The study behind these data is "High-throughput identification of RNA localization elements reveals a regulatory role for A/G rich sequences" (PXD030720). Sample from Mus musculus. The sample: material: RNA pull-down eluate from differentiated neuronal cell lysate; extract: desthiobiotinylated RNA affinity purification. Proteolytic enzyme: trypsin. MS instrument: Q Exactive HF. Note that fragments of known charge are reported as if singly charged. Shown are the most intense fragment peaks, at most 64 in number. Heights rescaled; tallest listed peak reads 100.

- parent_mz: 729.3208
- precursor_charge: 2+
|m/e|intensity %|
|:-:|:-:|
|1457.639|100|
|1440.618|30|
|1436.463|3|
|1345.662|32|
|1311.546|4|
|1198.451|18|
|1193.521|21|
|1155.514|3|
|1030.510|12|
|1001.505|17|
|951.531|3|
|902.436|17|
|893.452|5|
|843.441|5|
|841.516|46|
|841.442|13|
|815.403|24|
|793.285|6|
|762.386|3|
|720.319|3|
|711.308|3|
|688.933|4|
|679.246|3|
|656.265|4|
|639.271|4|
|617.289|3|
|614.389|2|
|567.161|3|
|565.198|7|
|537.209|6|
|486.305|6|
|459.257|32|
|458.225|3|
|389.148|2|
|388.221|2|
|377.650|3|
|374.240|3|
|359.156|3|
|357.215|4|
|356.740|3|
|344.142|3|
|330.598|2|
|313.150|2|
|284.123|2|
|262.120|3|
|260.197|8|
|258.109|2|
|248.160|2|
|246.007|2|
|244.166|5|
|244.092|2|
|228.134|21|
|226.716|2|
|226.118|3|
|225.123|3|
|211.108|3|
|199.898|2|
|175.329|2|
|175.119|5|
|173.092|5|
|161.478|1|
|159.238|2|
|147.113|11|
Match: (pyro)-QNSDHNNGSFNLK (confident, 99%)
PTMs: cyclisation to pyroglutamate on the N-terminus
Calculated monoisotopic mass: 1456.6331 Da
Mass error: -4.2 ppm
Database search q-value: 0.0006
Organism: Mus musculus
Identified fragments: 147.11 y1, 260.20 y2, 357.22 y3-NH3, 374.24 y3, 537.21 a5, 565.20 b5, 656.27 b12(2+), 679.25 b6, 720.32 precursor-H2O(2+), 762.39 y7-NH3, 793.29 b7, 893.45 y8, 1030.51 y9, 1198.45 b11, 1311.55 b12, 1457.64 precursor